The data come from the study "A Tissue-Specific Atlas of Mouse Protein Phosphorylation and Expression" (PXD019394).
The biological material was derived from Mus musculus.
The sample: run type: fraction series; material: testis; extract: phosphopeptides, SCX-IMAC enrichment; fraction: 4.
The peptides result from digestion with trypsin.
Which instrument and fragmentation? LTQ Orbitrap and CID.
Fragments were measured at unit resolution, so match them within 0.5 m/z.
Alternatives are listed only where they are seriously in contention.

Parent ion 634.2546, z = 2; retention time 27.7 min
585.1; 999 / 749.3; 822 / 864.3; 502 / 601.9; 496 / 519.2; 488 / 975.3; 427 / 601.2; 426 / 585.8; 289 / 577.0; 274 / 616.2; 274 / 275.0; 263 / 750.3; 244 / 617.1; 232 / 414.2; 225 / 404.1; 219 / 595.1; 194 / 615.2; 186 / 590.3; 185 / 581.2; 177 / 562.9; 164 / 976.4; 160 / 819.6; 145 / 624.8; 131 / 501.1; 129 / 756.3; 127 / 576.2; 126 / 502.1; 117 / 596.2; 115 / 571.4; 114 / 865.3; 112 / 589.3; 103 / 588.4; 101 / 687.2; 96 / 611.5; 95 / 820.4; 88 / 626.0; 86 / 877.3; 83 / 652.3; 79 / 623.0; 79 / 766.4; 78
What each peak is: {"414.2": "y4", "581.2": "y5", "652.3": "y6", "749.3": "y7", "864.3": "y8", "275.0": "b2", "404.1": "b3", "519.2": "b4", "616.2": "b5", "687.2": "b6", "766.4": "y8-H3PO4", "501.1": "b4-H2O", "756.3": "b7-H3PO4", "585.1": "p-H3PO4++", "750.3": "y7 isotope", "865.3": "y8 isotope"}
Proposed sequence: NC[Carbamidomethyl]EDPAS[Phospho]PVAK
Chance of being right: 0.99
Next best: nothing close
Theoretical neutral mass: 1266.4952 Da
Matched intensity: 52%
Bond coverage: 6 of 10
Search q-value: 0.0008
Source protein: tRNA-specific adenosine deaminase 1 (Adat1, Q9JHI2)
Species: Mus musculus
Observed mass: 1266.495 Da